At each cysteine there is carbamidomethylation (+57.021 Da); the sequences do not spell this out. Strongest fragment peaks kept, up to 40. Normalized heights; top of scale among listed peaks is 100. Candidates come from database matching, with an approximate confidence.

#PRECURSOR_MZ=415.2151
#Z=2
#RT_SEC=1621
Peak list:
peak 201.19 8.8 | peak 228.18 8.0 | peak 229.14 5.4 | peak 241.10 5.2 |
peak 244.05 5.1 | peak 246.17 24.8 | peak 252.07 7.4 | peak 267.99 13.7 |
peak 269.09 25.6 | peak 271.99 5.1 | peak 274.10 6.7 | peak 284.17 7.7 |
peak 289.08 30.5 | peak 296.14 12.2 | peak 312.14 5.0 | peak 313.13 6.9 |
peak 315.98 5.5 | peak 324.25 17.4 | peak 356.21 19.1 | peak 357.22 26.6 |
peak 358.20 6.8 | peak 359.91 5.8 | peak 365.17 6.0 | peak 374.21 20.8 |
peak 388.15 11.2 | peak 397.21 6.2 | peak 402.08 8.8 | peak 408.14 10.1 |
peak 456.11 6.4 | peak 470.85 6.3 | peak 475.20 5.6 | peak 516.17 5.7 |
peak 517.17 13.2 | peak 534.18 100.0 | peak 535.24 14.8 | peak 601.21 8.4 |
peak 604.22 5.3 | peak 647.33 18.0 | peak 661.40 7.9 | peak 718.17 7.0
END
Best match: [-17.0265]-QALCQVK
Probability correct: 99%
Modifications: cyclisation to pyroglutamate on the N-terminus
Explained intensity: 55%
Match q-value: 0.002
Protein match: Cystathionine gamma-synthase/O-acetylhomoserine (thiol)-lyase (metI, O31631)
Location: 360-366
Species: Bacillus subtilis
Neutral mass: 828.416 Da
Residues the ladder does not order: Q1-A2, V6-K7
Ion assignments: [(228.18, "y2-H2O+"), (246.17, "y2+"), (296.14, "b3+"), (324.25, "y5++"), (356.21, "y3-H2O+"), (357.22, "y3-NH3+"), (358.20, "y3-NH3+ iso1"), (374.21, "y3+"), (456.11, "b4+"), (517.17, "y4-NH3+"), (534.18, "y4+"), (535.24, "y4+ iso1"), (647.33, "y5+")]

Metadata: Sample organism: Bacillus subtilis subsp. subtilis NCIB 3610 = ATCC 6051 = DSM 10. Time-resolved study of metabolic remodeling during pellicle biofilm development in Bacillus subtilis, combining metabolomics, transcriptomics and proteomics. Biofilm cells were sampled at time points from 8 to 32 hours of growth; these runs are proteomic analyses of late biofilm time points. The protease here was trypsin. Precursor fragmentation: HCD. Low-resolution MS/MS; allow 0.5 m/z on fragment masses.